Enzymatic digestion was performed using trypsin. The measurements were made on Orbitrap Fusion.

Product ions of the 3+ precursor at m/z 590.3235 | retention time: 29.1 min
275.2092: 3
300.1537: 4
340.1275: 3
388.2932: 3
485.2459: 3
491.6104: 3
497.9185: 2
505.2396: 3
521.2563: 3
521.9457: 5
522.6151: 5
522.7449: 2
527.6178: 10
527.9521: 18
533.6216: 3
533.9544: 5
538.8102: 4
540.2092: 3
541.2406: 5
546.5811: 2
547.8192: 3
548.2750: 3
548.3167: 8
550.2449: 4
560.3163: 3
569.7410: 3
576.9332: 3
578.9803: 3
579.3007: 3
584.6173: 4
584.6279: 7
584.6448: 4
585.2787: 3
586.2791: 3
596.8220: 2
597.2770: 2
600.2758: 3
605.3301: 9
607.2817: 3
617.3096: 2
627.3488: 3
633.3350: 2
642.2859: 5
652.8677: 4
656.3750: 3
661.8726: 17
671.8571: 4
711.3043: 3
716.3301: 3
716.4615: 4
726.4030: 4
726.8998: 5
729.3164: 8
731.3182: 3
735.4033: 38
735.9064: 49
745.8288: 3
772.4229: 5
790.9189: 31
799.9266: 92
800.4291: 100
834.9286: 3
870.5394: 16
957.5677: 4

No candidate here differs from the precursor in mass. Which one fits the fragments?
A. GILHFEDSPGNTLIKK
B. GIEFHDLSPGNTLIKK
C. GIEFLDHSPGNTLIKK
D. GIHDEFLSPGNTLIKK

Option: C; peptide: GIEFLDHSPGNTLIKK.

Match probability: 0.99
Peak identities:
y2	275.2092
b3	300.1537
y3	388.2932
y14 3+	533.6216
y10-H2O 2+	538.8102
y10 2+	547.8192
parent-NH3 3+	584.6448
y11-NH3 2+	596.8220
y11 2+	605.3301
y12-H2O 2+	652.8677
y12 2+	661.8726
y6	716.4615
y13-H2O 2+	726.4030
y13-NH3 2+	726.8998
y13 2+	735.4033
y13 2+ isotope	735.9064
y14-H2O 2+	790.9189
y14 2+	799.9266
y14 2+ isotope	800.4291
y8	870.5394
y9	957.5677